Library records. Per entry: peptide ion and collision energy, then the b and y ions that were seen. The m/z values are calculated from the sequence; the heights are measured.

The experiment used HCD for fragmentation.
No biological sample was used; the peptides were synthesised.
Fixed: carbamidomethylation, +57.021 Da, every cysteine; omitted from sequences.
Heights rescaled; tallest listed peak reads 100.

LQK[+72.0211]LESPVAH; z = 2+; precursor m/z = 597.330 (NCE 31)
(156.077 100)(y1) (227.114 29)(y2) (242.150 35)(b2) (326.182 2)(y3)
(376.701 1)(y7 2+) (423.235 28)(y4) (442.266 38)(b3) (476.759 5)(y8 2+)
(510.267 22)(y5) (540.788 6)(y9 2+) (555.350 4)(b4) (639.310 25)(y6)
(684.393 2)(b5) (752.394 39)(y7) (771.425 1)(b6) (952.510 41)(y8)
(967.546 1)(b8) (1038.583 1)(b9) (1080.568 1)(y9)

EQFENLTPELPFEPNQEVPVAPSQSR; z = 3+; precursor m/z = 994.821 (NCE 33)
(175.119 13)(y1) (258.108 14)(b2) (262.151 5)(y2) (405.177 3)(b3)
(421.230 3)(y8 2+) (534.219 3)(b4) (574.294 31)(y5) (645.331 16)(y6)
(744.400 5)(y7) (761.346 3)(b6) (841.453 100)(y8) (862.394 6)(b7)
(940.521 14)(y9) (1069.564 8)(y10) (1408.718 28)(y13) (1537.760 5)(y14)

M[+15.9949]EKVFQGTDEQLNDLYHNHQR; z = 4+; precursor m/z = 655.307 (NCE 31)
(175.119 6)(y1) (277.085 1)(b2) (303.178 1)(y2) (346.173 1)(y5 2+)
(390.191 1)(b6 2+) (427.704 1)(y6 2+) (437.218 1)(y10 3+) (440.236 1)(y3)
(484.246 1)(y7 2+) (504.249 1)(b4) (526.740 1)(b9 2+) (541.760 1)(y8 2+)
(554.279 2)(y4) (591.261 8)(b10 2+) (598.781 2)(y9 2+) (655.290 100)(b11 2+)
(691.338 2)(y5) (719.353 1)(y11 2+) (841.388 1)(y13 2+) (854.402 1)(y6)
(891.911 1)(y14 2+) (937.445 1)(b8) (967.486 1)(y7) (1082.513 1)(y8)
(1107.520 1)(y18 2+) (1181.514 1)(b10)

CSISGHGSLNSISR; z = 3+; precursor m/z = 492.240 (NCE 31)
(175.119 100)(y1) (248.070 25)(b2) (262.151 36)(y2) (321.637 11)(b6 2+)
(350.148 7)(b7 2+) (361.154 13)(b3) (375.235 23)(y3) (393.664 9)(b8 2+)
(462.267 32)(y4) (485.757 22)(y9 2+) (514.268 5)(y10 2+) (557.784 47)(y11 2+)
(576.310 40)(y5) (607.285 2)(b12 2+) (614.326 36)(y12 2+) (642.266 4)(b6)
(657.842 41)(y13 2+) (689.394 21)(y6) (699.288 3)(b7) (776.426 15)(y7)
(786.320 5)(b8) (833.448 54)(y8) (899.404 9)(b9) (1013.447 3)(b10)
(1114.560 7)(y11)

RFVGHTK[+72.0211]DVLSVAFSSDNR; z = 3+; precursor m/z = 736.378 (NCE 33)
(175.119 12)(y1) (289.162 27)(y2) (299.166 3)(b5 2+) (304.177 1)(b2)
(349.690 3)(b6 2+) (403.245 3)(b3) (404.189 1)(y3) (449.748 8)(b7 2+)
(460.267 3)(b4) (491.221 5)(y4) (507.262 100)(b8 2+) (556.796 43)(b9 2+)
(578.253 18)(y5) (597.326 13)(b5) (613.338 9)(b10 2+) (656.854 9)(b11 2+)
(698.373 6)(b6) (706.388 1)(b12 2+) (725.321 27)(y6) (741.907 2)(b13 2+)
(796.358 41)(y7) (895.427 16)(y8) (898.489 3)(b7) (982.459 43)(y9)
(1013.516 11)(b8) (1095.543 18)(y10) (1112.585 4)(b9) (1194.611 3)(y11)
(1225.669 2)(b10) (1309.638 5)(y12) (1509.754 1)(y13)